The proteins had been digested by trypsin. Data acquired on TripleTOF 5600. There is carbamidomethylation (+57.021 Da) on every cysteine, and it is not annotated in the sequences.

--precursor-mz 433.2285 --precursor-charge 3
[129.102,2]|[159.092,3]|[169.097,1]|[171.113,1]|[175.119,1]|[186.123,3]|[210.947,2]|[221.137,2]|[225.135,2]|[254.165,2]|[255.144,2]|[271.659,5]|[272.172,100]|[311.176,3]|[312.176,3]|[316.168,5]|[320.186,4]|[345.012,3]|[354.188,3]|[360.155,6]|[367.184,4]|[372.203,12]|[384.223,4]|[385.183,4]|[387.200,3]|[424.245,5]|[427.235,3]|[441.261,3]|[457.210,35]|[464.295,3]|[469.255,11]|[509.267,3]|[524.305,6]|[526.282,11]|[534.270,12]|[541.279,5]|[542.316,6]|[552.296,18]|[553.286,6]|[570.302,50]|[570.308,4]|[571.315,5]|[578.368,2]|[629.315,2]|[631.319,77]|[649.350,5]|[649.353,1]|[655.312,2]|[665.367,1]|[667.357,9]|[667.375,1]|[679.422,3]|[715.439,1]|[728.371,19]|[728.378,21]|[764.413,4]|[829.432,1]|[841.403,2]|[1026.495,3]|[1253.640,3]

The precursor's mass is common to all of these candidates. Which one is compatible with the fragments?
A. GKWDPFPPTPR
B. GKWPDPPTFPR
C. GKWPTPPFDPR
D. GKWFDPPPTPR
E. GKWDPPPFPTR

The answer is C. The b and y ions that match come to 5 for A, 7 for B, 15 for C, 5 for D and 3 for E.

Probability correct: 0.99
Peak assignments:
  159.092 W immonium
  169.097 b2-NH3
  175.119 y1
  186.123 b2
  255.144 y2-NH3
  272.172 y2
  316.168 y5(2+)
  354.188 b3-H2O
  360.155 int(PFD)
  372.203 b3
  387.200 y3
  441.261 a4
  457.210 int(PPFD)
  469.255 b4
  534.270 y4
  552.296 b5-H2O
  553.286 b5-NH3
  570.302 b5
  631.319 y5
  649.350 b6-H2O
  655.312 int(PTPPFD)
  667.357 b6
  728.371 y6
  764.413 b7
  829.432 y7
  1026.495 b9